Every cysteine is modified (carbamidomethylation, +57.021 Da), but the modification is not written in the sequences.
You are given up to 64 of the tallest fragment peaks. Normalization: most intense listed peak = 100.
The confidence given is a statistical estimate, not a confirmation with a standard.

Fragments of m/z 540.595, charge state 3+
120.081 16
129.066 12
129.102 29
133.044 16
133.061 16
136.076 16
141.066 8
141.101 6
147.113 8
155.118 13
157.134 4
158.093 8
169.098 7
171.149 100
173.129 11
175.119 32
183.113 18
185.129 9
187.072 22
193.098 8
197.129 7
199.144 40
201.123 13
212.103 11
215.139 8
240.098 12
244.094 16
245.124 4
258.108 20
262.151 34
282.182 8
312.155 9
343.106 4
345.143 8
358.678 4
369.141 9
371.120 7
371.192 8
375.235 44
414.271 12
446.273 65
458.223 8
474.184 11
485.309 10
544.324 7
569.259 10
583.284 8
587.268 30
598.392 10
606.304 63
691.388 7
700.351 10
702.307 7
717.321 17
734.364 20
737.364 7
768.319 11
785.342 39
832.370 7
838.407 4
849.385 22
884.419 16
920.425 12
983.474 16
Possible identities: {"LSEQEIADQCALSR": 0.99}
Modifications: only the fixed ones | Calculated mass: 1618.7621 Da | Backbone bonds with an ion: 11 of 13 | Protein: Transcriptional regulator, GntR family (Pden_2752, A1B5P2) | Position in protein: 41-54 | Taxon: Paracoccus denitrificans | Observed mass: 1618.763 Da | Order not fixed by the main ion series: L1-S2, E3-Q4
Matched peaks:
120.081 16 ?
129.066 12 ?
129.102 29 ?
133.044 16 C(cam) immonium
133.061 16 ?
136.076 16 ?
141.066 8 ?
141.101 6 ?
147.113 8 ?
155.118 13 ?
157.134 4 IA-CO internal
158.093 8 y1-NH3
169.098 7 ?
171.149 100 ?
173.129 11 a2
175.119 32 y1
183.113 18 b2-H2O
185.129 9 IA internal
187.072 22 AD internal
193.098 8 ?
197.129 7 ?
199.144 40 ?
201.123 13 b2
212.103 11 ?
215.139 8 ?
240.098 12 EQ-H2O internal
244.094 16 DQ internal
245.124 4 y2-NH3
258.108 20 EQ internal
262.151 34 y2
282.182 8 ?
312.155 9 b3-H2O
343.106 4 ?
345.143 8 SEQ internal
358.678 4 y6-H2O^2
369.141 9 ?
371.120 7 ?
371.192 8 QEI internal
375.235 44 y3
414.271 12 ?
446.273 65 y4
458.223 8 b4
474.184 11 SEQE internal
485.309 10 ?
544.324 7 ?
569.259 10 b5-H2O
583.284 8 ?
587.268 30 b5
598.392 10 ?
606.304 63 y5
691.388 7 ?
700.351 10 b6
702.307 7 ?
717.321 17 ?
734.364 20 y6
737.364 7 ?
768.319 11 ?
785.342 39 ?
832.370 7 y7-NH3
838.407 4 ?
849.385 22 y7
884.419 16 ?
920.425 12 y8
983.474 16 ?

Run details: In terms of species, the sample is from Paracoccus denitrificans PD1222. Recorded for this sample: strain: PD1222; material: cells; time: mid-exponential phase; extract: SDS lysate, tryptic peptides (SP3). Proteins were subjected to digestion with trypsin. Instrument = Q Exactive.